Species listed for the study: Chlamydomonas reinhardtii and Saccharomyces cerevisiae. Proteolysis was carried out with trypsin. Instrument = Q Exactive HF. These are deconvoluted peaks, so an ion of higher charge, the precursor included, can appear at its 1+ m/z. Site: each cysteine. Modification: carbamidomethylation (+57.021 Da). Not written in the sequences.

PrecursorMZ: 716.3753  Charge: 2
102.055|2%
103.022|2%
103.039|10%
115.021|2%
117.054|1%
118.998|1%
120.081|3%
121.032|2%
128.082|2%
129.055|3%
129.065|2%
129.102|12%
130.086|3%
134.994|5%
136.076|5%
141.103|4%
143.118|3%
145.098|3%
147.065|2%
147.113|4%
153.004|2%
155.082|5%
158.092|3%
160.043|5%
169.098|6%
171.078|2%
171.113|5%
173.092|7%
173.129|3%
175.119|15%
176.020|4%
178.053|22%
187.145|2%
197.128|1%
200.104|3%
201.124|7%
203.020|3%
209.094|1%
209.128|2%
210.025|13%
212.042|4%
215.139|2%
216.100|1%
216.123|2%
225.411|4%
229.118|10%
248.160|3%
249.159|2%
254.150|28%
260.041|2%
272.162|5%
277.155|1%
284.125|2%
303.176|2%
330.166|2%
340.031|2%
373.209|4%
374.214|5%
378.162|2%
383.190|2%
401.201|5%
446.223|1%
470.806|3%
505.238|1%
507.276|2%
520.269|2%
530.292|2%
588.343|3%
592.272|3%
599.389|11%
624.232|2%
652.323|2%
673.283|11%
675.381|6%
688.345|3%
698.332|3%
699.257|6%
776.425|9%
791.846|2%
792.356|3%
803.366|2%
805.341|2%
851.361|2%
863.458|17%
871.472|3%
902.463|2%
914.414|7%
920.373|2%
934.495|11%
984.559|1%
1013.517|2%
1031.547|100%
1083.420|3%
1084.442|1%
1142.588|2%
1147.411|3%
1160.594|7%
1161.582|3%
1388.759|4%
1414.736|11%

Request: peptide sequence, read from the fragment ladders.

Precursor neutral mass is 1430.736 Da (m/z 716.3753, charge state 2+).

The y series is read from the C-terminus and starts from water plus a proton (19.018):
y1 175.119: +156.101 = R
y2 303.176: +128.057 = Q
y3 374.214: +71.038 = A
y5 588.343: +214.129 = a gap that may be L/I + T (this step gives no order)
y6 675.381: +87.038 = S
y7 776.425: +101.044 = T
y8 863.458: +87.033 = S
y9 934.495: +71.037 = A
y10 1031.547: +97.052 = P
y11 1160.594: +129.047 = E
Difference between MH+ and the last y ion: 271.15 = an unassigned stretch

Here is the b series, read from the N-terminus and starting from a proton (1.007):
b2 173.092: +172.085 = a gap that may be A + T (this step gives no order)
b3 272.162: +99.070 = V
b4 401.201: +129.039 = E

Sequence with mass gaps: {172.085}VEPASTS{214.129}AQR.

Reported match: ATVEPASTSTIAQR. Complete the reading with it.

172.085: AT, 172.085 by calculation
214.129: TI, 214.132 by calculation
The peptide's calculated mass is 1430.737 Da.

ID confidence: very high
Assignments: 175.12 y1, 303.18 y2, 374.21 y3, 588.34 y5, 675.38 y6, 776.43 y7, 863.46 y8, 934.50 y9, 1031.55 y10, 1160.59 y11, 173.09 b2, 272.16 b3, 401.20 b4, 158.09 y1-NH3, 507.28 y10-H2O^2+, 1142.59 y11-H2O, 155.08 b2-H2O, 254.15 b3-H2O, 383.19 b4-H2O, 145.10 a2, 373.21 a4, 141.10 int PA-CO, 169.10 int PA, 173.13 int TV-CO, 187.15 int TI-CO, 197.13 int TI-H2O, 200.10 int AQ, 201.12 int TV, 215.14 int TI, 229.12 int VE, 330.17 int TVE, 102.06 E immonium